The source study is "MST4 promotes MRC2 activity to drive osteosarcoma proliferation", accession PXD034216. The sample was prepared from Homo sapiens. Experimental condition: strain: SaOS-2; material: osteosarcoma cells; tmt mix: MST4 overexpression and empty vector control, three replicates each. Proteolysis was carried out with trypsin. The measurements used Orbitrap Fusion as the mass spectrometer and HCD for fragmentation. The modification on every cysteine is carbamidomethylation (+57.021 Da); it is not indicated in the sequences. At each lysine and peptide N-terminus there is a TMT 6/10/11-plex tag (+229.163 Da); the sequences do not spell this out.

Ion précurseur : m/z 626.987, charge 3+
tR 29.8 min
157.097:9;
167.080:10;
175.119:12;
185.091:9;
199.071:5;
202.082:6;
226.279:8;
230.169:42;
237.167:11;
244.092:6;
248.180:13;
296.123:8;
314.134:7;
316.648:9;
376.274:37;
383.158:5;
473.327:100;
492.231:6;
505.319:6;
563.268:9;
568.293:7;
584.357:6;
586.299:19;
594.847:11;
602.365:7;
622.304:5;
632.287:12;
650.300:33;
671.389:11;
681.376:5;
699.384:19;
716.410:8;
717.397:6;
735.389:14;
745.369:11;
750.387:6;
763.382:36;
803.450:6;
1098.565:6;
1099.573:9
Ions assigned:
376.274: y1
473.327: y2
237.167: y2++
602.365: y3
716.410: y4
803.450: y5
492.231: b2
563.268: b3
650.300: b4
763.382: b5
584.357: y3-H2O
699.384: y4-NH3
1098.565: y8-H2O
586.299: b4-CH4SO
632.287: b4-H2O
745.369: b5-H2O
622.304: a4
735.389: a5
157.097: internal PS-CO
167.080: internal PS-H2O
185.091: internal PS
202.082: internal SN
244.092: internal NE
296.123: internal PSE-H2O
314.134: internal PSE
230.169: intact tag
Plausible peptides:
1) DM(ox)ASLPSESNEPK: 99%
Elemental formula: C73[13C]8H133N17[15N]2O29S; Share of listed intensity explained: 80%; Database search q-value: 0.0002; Taxon: Homo sapiens